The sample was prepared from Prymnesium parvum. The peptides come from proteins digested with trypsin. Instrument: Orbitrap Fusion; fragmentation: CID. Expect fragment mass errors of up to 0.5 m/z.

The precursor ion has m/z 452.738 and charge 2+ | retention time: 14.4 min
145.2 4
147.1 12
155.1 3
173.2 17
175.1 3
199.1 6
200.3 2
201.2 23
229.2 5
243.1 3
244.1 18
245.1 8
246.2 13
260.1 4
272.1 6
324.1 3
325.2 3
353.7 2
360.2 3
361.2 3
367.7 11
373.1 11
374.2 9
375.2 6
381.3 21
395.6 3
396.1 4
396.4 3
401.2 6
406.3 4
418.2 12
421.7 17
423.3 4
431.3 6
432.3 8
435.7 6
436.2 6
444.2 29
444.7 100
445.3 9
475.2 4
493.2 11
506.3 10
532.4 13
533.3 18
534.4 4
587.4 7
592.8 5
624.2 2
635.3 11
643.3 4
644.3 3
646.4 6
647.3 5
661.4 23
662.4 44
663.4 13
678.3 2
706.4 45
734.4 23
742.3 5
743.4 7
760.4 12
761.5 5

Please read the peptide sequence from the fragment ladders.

The precursor appears at m/z 452.738 with charge 2+; its neutral mass is 903.461 Da.

Take water plus a proton (19.018) as the start and read the y series from the C-terminus:
y1 147.1: +128.1 = K/Q
y2 246.2: +99.1 = V
y3 360.2: +114.0 = N
y4 431.3: +71.1 = A
y5 532.4: +101.1 = T
y6 661.4: +129.0 = E
y7 760.4: +99.0 = V
End of the y ladder to MH+: 144.1 = possibly G + S

b-ion series, N-terminus onward, starting at 1.007 (a proton):
b2 145.2: +144.2 = possibly G + S
b3 244.1: +98.9 = V
b4 373.1: +129.0 = E

From these steps alone: <gap 144.2>VETANV(K/Q).

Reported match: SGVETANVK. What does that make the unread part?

144.2 = SG (calculated 144.053)
Calculated mass 903.466 Da; observed 903.461 Da.

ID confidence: confident, 99%
Assignments: 661.4: y6 | 244.1: b3 | 532.4: y5 | 246.2: y2 | 760.4: y7 | 147.1: y1 | 373.1: b4 | 743.4: y7-NH3 | 431.3: y4 | 761.5: y7 isotope | 742.3: y7-H2O | 229.2: y2-NH3 | 145.2: b2 | 643.3: y6-H2O | 360.2: y3